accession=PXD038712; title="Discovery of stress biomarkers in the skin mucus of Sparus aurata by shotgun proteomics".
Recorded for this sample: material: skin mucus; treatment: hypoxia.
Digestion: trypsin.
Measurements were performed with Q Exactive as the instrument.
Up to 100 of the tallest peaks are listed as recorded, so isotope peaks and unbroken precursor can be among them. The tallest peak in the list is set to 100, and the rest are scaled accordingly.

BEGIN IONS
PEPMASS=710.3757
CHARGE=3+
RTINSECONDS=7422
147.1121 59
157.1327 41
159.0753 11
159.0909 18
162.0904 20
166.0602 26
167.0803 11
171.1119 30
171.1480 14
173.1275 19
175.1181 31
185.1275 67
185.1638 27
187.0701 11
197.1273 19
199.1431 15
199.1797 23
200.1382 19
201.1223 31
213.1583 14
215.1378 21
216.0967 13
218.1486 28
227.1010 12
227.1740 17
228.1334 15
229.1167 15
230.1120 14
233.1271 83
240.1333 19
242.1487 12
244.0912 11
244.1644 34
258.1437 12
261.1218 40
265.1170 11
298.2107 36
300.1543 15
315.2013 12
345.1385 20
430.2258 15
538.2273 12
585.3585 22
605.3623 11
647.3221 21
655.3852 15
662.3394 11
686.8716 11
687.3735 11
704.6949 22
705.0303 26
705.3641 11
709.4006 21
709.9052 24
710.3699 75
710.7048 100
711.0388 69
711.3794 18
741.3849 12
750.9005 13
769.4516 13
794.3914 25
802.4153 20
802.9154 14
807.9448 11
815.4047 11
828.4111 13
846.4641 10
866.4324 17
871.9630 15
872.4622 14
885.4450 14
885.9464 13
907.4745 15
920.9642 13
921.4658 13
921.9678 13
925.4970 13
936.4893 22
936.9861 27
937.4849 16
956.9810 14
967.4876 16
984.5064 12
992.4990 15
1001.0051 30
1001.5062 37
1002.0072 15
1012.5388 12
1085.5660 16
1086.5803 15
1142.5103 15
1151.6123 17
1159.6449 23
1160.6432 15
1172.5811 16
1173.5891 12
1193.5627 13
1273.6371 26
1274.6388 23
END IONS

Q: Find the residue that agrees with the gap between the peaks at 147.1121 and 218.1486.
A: The step is 71.0365; alanine (A) has residue mass 71.0371 and matches it.

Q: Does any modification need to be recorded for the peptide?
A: No modification to report.

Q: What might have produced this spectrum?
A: KEEELQAALTRIEEEAAAK [confident]

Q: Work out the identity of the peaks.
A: y1 at 147.11, y2-18 at 200.14, y2-17 at 201.12, y2 at 218.15, b2-18 at 240.13, b2 at 258.14, y13(2+) at 686.87, y13(2+) iso1 at 687.37, precursor-17(3+) at 704.69, precursor-17(3+) iso1 at 705.03, precursor-17(3+) iso2 at 705.36, precursor(3+) at 710.37, precursor(3+) iso1 at 710.70, precursor(3+) iso2 at 711.04, precursor(3+) iso3 at 711.38, y14(2+) at 750.90, b7 at 828.41, y16(2+) at 871.96, y16(2+) iso1 at 872.46, b15(2+) at 885.45, b15(2+) iso1 at 885.95, b16(2+) at 920.96, b16(2+) iso1 at 921.47, b16(2+) iso2 at 921.97, y17(2+) at 936.49, y17(2+) iso1 at 936.99, y17(2+) iso2 at 937.48, y18-17(2+) at 992.50, y18(2+) at 1001.01, y18(2+) iso1 at 1001.51, y18(2+) iso2 at 1002.01

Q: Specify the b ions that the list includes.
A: b2, b7, b15 and b16.